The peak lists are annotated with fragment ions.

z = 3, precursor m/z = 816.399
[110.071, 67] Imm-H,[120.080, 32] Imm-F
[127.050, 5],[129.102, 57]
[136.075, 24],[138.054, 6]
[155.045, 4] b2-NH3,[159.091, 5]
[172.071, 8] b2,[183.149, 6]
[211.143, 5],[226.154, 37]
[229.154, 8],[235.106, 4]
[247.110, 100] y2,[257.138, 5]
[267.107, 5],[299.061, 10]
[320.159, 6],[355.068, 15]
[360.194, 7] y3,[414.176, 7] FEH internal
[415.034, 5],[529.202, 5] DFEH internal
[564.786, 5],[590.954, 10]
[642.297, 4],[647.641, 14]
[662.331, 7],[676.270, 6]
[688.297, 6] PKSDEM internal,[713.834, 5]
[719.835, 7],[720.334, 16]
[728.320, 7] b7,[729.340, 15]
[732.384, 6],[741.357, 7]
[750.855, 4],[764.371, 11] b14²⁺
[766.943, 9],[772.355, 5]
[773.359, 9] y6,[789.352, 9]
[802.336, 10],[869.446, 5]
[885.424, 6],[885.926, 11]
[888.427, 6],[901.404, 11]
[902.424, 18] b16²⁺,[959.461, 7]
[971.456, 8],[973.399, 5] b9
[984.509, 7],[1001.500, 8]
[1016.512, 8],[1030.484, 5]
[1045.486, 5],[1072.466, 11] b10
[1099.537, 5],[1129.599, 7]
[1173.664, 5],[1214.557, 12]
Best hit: GNPKSDEMNVKVLDFEHFLPM (90%)
PTMs: none | Theoretical neutral mass: 2446.1661 Da | Share of listed intensity explained: 40% | Bonds covered: 9 of 20 | Order taken from the database: G1-N2, P3-E7, M8-N9, K11-D14, H17-F18, P20-M21

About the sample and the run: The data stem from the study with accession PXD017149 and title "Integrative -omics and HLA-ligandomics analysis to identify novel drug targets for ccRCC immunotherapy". The biological source of the sample is Homo sapiens. The sample: material: tumor tissue; clinical group: clear cell renal cell carcinoma; extract: HLA class II peptides (Tü39 and L243 immunoprecipitation). The experiment did not involve protease digestion of the sample. MS instrument: LTQ Orbitrap | fragmentation: HCD.